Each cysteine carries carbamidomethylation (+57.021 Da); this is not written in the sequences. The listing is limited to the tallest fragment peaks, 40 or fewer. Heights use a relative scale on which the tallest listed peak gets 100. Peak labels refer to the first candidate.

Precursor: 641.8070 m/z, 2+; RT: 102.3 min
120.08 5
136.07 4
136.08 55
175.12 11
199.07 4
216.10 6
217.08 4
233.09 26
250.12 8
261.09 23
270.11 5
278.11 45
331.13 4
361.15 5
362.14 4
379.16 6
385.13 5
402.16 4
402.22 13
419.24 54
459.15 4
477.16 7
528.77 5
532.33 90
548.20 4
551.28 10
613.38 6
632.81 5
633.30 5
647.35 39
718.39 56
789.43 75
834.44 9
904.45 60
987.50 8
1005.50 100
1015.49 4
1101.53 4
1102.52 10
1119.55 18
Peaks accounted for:
  1005.50 y9
  532.33 y4
  789.43 y7
  904.45 y8
  718.39 y6
  136.08 immonium Y
  419.24 y3
  278.11 b2
  647.35 y5
  261.09 b2-NH3
  1119.55 y10
  402.22 y3-NH3
  175.12 y1
  551.28 y10-H2O^2+
  1102.52 y10-NH3
  250.12 a2
  987.50 y9-H2O
  477.16 b4-NH3
  379.16 b3
  216.10 NT internal
  120.08 immonium F
  361.15 b3-H2O
  633.30 p-NH3^2+
  331.13 NTD internal
  362.14 b3-NH3
  548.20 b5-NH3
  1101.53 y10-H2O
  402.16 NTDA internal
  217.08 TD internal
  199.07 TD-H2O internal
Top candidate: YNTDAADLPFR, very high, 99%
PTMs: none | Chemical formula: C57H83N15O19 | Backbone bonds with an ion: 9 of 10 | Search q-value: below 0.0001 | From protein: Xaa-Pro dipeptidase (CELE_K12C11.1, O44995) | Protein's organism: Caenorhabditis elegans

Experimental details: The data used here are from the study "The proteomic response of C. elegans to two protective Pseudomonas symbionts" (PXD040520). The sample material stems from Caenorhabditis elegans. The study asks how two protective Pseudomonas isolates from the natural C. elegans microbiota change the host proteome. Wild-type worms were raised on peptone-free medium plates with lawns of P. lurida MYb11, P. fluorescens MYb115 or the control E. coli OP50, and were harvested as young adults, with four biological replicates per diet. Sample details: material: whole body; genotype: wild type; treatment: Pseudomonas lurida MYb11; time: 12 h post L4 (young adult); medium: peptone-free medium plates. Digested with trypsin. Acquired on Orbitrap Fusion Lumos with HCD.